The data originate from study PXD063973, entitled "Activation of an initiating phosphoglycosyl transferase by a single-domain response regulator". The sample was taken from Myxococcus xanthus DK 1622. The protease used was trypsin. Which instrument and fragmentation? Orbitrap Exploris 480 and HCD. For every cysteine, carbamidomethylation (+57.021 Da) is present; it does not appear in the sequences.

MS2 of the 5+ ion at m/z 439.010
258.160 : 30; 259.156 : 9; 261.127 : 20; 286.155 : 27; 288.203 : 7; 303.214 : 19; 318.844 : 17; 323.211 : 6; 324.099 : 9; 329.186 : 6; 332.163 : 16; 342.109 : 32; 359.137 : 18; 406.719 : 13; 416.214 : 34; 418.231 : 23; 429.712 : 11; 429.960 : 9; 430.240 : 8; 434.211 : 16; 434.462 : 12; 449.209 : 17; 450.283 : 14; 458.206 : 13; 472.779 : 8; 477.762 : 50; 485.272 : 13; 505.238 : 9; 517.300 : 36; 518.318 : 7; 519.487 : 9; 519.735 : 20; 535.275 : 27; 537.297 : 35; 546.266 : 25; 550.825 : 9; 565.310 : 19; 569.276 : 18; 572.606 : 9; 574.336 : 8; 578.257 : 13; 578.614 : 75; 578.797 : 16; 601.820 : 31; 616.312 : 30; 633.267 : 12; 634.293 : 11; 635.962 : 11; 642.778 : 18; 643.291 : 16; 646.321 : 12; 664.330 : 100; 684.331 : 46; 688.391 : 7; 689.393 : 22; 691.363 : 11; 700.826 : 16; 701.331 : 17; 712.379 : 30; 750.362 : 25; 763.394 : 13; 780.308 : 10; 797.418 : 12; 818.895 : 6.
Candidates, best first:
1. VWGDPHVDESDGGKFDFKR (99%)
Mods: none; Formula: C98H139N27O31; Theoretical neutral mass: 2190.0130 Da; Intensity explained: 38%; Backbone bonds with an ion: 12 of 18; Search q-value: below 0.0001; Protein's organism: Myxococcus xanthus; Order not shown by the fragments: V1-W2, G3-D4, D8-E9, G12-K14, K18-R19
Peak annotations:
303.214 y2+
450.283 y3+
565.310 y4+
712.379 y5+
477.762 y8++
318.844 y8+++
535.275 y9++
578.797 y10++
700.826 y12++
750.362 y13++
818.895 y14++
546.266 y14+++
578.614 y15+++
635.962 y17+++
286.155 b2+
458.206 b4+
258.160 a2+
359.137 internal-WGD
578.257 internal-PHVDE
701.331 y12++ isotope